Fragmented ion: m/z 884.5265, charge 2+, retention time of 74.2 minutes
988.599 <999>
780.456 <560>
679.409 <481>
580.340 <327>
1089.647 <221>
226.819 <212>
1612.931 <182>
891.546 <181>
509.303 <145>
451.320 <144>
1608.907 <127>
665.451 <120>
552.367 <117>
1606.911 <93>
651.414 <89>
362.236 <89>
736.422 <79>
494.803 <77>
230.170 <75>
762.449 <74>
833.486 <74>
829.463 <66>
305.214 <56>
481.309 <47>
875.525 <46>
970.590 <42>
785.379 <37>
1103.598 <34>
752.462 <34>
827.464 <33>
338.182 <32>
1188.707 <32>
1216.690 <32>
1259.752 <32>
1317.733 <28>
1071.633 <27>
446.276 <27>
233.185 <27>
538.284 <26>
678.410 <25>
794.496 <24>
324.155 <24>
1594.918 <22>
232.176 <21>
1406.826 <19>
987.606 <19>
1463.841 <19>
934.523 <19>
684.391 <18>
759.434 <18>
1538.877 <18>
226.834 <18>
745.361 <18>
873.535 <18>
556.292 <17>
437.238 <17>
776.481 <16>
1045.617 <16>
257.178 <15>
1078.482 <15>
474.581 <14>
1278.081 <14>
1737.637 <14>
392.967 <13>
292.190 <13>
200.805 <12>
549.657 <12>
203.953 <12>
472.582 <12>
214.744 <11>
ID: [+304.2071]-GFAVTPPELTK[+304.2071] (prob. 0.99)
Modified residues: a TMTpro tag on the N-terminus and a TMTpro tag on K11
Chemical formula: C70[13C]14H136N14[15N]4O22
Calculated mass: 1767.0428 Da
Explained intensity: 74%
Bonds covered: 10 of 10
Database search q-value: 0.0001
Observed mass: 1767.038 Da
Residues the ladder does not order: none
Fragment matches:
ion	m/z
y1 +K[+304.2071]	451.32
y2 +T	552.37
y3 +L	665.45
y4 +E	794.50
y5 +P	891.55
y5²⁺	446.28
y6 +P	988.60
y6²⁺	494.80
y7 +T	1089.65
y8 +V	1188.71
y9 +A	1259.75
y10 +F	1406.83
b1 +[+304.2071]-G	362.24
b2 +F	509.30
b3 +A	580.34
b4 +V	679.41
b5 +T	780.46
b8 +PPE	1103.60
b9 +L	1216.69
b10 +T	1317.73
y4-H2O	776.48
y5-H2O	873.54
y6-H2O	970.59
y7-H2O	1071.63
b5-H2O	762.45
a2	481.31
a4	651.41
a5	752.46
p-H2O²⁺	875.53
internal PPE	324.16
internal PPEL	437.24
internal PPELT	538.28
tag ion	305.21

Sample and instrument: Digested with trypsin. For these measurements the instrument was Orbitrap Fusion Lumos.